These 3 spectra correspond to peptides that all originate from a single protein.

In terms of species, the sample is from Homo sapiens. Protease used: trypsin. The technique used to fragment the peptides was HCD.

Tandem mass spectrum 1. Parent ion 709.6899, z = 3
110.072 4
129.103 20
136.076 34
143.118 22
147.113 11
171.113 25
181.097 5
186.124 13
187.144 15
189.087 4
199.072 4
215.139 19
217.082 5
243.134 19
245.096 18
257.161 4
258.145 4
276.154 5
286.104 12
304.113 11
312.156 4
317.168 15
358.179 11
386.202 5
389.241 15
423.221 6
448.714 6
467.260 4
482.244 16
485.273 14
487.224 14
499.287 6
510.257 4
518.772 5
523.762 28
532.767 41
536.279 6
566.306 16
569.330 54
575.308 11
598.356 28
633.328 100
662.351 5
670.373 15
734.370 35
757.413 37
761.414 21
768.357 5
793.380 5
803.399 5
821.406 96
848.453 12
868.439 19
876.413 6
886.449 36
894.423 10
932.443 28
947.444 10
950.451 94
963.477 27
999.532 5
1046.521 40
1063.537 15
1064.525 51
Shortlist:
1. VAGKEIYSDTLESTPM(ox)LEK: confident, 99%
Interpreted peaks:
m/z 633.328: y5
m/z 821.406: y7
m/z 950.451: y8
m/z 569.330: y5-CH4SO
m/z 1064.525: b10
m/z 532.767: b10(2+)
m/z 1046.521: b10-H2O
m/z 757.413: y7-CH4SO
m/z 886.449: y8-CH4SO
m/z 734.370: y6
m/z 136.076: immonium Y
m/z 523.762: b10-H2O(2+)
m/z 932.443: y8-H2O
m/z 598.356: b6
m/z 963.477: b9
m/z 171.113: b2
m/z 143.118: a2
m/z 761.414: b7
m/z 129.103: y1-H2O
m/z 243.134: internal-EI
m/z 215.139: internal-TL
m/z 245.096: internal-PM(ox)
m/z 482.244: b9(2+)
m/z 187.144: internal-TL-CO
m/z 670.373: y6-CH4SO
m/z 1063.537: y9
m/z 389.241: y3
m/z 317.168: y5(2+)
m/z 487.224: internal-PM(ox)LE
m/z 485.273: b5
m/z 186.124: internal-GK
m/z 286.104: internal-SDT-H2O
m/z 848.453: b8
m/z 358.179: internal-PM(ox)L
m/z 304.113: internal-SDT
m/z 147.113: y1
m/z 536.279: y4
m/z 803.399: y7-H2O
m/z 276.154: y2
m/z 386.202: internal-AGKE
m/z 217.082: internal-DT
m/z 999.532: y9-CH4SO
m/z 467.260: b5-H2O
m/z 258.145: y2-H2O
m/z 199.072: internal-DT-H2O
m/z 257.161: internal-AGK
m/z 189.087: internal-ST

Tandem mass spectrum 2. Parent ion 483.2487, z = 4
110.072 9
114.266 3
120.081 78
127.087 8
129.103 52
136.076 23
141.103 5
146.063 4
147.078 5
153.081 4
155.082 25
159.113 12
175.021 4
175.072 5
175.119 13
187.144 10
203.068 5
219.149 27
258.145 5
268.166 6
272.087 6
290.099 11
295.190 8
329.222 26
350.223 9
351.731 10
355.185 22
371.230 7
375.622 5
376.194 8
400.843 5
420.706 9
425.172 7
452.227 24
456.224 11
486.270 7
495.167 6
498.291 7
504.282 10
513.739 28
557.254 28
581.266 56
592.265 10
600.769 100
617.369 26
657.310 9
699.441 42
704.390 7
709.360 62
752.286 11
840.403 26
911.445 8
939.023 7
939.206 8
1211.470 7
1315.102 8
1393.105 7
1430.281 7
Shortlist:
1. FVKELLSSDAMKEYNR: confident, 99%
Interpreted peaks:
m/z 600.769: y10(2+)
m/z 120.081: immonium F
m/z 709.360: y5
m/z 581.266: y4
m/z 513.739: y8(2+)
m/z 557.254: y9(2+)
m/z 219.149: a2
m/z 840.403: y6
m/z 617.369: b5
m/z 452.227: y3
m/z 136.076: immonium Y
m/z 355.185: y5(2+)
m/z 175.119: y1
m/z 456.224: y7(2+)
m/z 290.099: internal-SSD
m/z 504.282: b4
m/z 420.706: y6(2+)
m/z 657.310: y11(2+)
m/z 911.445: y7
m/z 486.270: b4-H2O
m/z 371.230: internal-KEL
m/z 272.087: internal-SSD-H2O
m/z 203.068: internal-SD
m/z 147.078: internal-SS-CO
m/z 258.145: internal-KE
m/z 175.072: internal-SS

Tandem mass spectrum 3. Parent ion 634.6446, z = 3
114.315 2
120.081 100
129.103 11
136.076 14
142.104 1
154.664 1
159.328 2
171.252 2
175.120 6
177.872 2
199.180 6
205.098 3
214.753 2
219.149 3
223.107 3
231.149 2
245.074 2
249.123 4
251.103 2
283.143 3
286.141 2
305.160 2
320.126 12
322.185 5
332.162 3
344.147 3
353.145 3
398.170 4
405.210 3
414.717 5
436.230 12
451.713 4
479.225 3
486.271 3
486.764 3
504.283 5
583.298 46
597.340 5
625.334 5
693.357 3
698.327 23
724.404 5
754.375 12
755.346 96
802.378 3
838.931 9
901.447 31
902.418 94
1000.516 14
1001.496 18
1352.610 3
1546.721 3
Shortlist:
1. FEKVSYFVFGDFNFR: confident, 99%
Interpreted peaks:
m/z 120.081: immonium F
m/z 755.346: y6
m/z 902.418: y7
m/z 583.298: y4
m/z 901.447: b7
m/z 698.327: y5
m/z 1001.496: y8
m/z 136.076: immonium Y
m/z 1000.516: b8
m/z 754.375: b6
m/z 320.126: internal-FGD
m/z 436.230: y3
m/z 175.120: y1
m/z 504.283: b4
m/z 322.185: y2
m/z 398.170: internal-SYF
m/z 451.713: y7(2+)
m/z 249.123: a2
m/z 223.107: internal-SY-CO
m/z 486.271: b4-H2O
m/z 405.210: b3
m/z 205.098: internal-FG
m/z 305.160: y2-NH3
m/z 251.103: internal-SY

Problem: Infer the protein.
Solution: Inositol polyphosphate-5-phosphatase A (INPP5A, Q14642).

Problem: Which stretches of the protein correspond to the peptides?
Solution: FVKELLSSDAMKEYNR (71-86), VAGKEIYSDTLESTPMLEK (130-148), FEKVSYFVFGDFNFR (222-236).

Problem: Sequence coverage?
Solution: In residues: 50 of 412, or 12%.